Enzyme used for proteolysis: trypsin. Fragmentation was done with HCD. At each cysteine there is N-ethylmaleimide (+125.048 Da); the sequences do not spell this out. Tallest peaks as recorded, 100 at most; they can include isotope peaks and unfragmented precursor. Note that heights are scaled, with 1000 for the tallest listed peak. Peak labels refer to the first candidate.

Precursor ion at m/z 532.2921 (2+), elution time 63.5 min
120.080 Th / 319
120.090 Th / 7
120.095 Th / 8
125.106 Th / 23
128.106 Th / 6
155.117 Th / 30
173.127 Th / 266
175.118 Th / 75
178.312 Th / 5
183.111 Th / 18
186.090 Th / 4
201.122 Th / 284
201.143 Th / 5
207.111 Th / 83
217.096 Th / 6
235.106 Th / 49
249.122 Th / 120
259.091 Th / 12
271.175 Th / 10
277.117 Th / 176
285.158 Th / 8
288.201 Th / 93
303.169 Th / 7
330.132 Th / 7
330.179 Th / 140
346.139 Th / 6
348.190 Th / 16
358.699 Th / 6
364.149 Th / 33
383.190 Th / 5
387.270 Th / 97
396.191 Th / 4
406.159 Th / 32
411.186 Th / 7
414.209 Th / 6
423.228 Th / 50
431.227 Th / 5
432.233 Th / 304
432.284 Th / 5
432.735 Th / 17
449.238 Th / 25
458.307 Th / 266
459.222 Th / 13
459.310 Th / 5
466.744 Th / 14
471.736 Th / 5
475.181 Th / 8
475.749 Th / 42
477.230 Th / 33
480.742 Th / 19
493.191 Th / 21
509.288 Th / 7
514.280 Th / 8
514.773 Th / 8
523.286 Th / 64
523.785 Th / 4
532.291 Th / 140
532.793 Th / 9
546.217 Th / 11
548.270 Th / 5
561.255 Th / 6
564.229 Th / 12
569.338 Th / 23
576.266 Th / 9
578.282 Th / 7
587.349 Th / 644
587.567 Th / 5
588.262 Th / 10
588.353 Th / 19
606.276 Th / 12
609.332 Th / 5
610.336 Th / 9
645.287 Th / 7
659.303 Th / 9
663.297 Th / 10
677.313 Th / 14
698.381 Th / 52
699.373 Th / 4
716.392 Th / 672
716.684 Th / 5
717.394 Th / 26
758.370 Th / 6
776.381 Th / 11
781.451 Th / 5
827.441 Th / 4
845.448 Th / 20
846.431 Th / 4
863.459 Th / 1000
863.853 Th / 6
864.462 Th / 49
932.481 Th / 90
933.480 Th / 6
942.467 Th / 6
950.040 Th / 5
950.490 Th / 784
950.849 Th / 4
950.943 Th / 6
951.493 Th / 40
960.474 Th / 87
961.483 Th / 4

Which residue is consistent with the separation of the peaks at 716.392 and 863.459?
The residue matching the gap of 147.067 is phenylalanine (F), residue mass 147.068.

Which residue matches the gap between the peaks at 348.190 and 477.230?
The observed gap, 129.040, agrees with the residue mass of glutamate (E), 129.043.

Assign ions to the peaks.
175.118 -> y1+; 288.201 -> y2+; 387.270 -> y3+; 458.307 -> y4+; 587.349 -> y5+; 716.392 -> y6+; 358.699 -> y6++; 863.459 -> y7+; 432.233 -> y7++; 950.490 -> y8+; 475.749 -> y8++; 201.122 -> b2+; 348.190 -> b3+; 477.230 -> b4+; 606.276 -> b5+; 677.313 -> b6+; 776.381 -> b7+; 271.175 -> y2-NH3+; 569.338 -> y5-H2O+; 698.381 -> y6-H2O+; 845.448 -> y7-H2O+; 846.431 -> y7-NH3+; 423.228 -> y7-H2O++; 932.481 -> y8-H2O+; 466.744 -> y8-H2O++; 183.111 -> b2-H2O+; 330.179 -> b3-H2O+; 459.222 -> b4-H2O+; 588.262 -> b5-H2O+; 659.303 -> b6-H2O+; 758.370 -> b7-H2O+; 173.127 -> a2+; 449.238 -> a4+; 578.282 -> a5+; 523.286 -> parent-H2O++; 532.291 -> parent++; 207.111 -> int. SF-CO; 217.096 -> int. SF-H2O; 235.106 -> int. SF; 249.122 -> int. FE-CO; 259.091 -> int. EE; 277.117 -> int. FE; 346.139 -> int. SFE-H2O; 364.149 -> int. SFE; 406.159 -> int. FEE; 493.191 -> int. SFEE; 120.080 -> imm. F; 432.735 -> y7++ isotope; 459.310 -> y4+ isotope; 523.785 -> parent-H2O++ isotope; 532.793 -> parent++ isotope; 588.353 -> y5+ isotope; 717.394 -> y6+ isotope; 864.462 -> y7+ isotope; 933.480 -> y8-H2O+ isotope; 951.493 -> y8+ isotope

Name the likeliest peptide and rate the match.
#1 LSFEEAVLR (confidence 99%)